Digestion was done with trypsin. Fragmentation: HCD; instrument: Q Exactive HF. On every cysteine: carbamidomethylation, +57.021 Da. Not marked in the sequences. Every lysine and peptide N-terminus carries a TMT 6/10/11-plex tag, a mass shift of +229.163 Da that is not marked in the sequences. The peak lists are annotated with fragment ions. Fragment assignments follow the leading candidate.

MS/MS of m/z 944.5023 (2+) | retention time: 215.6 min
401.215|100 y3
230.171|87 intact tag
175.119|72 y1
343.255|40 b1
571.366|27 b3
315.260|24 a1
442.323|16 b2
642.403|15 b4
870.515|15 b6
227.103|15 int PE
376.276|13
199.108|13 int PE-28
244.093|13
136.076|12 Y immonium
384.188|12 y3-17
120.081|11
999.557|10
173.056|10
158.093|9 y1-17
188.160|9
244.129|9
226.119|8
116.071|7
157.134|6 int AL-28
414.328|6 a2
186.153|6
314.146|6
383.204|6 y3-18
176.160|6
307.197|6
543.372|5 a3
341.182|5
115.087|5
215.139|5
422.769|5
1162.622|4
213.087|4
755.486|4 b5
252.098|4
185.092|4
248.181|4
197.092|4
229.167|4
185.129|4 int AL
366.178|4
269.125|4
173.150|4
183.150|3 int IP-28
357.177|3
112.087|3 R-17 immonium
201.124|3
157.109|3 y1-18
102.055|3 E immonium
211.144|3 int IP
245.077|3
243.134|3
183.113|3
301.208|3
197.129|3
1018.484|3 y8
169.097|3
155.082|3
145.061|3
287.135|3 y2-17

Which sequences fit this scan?
  LVEALDDYIPEPER (very strong, 99%)

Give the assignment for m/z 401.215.
m/z 401.215 = y3; the last 3 residues (PER), charge 1+.

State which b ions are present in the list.
b1, b2, b3, b4, b5 and b6.

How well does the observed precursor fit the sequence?
The expected m/z is 944.4987, making the error +3.8 ppm.

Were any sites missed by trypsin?
Count: 0.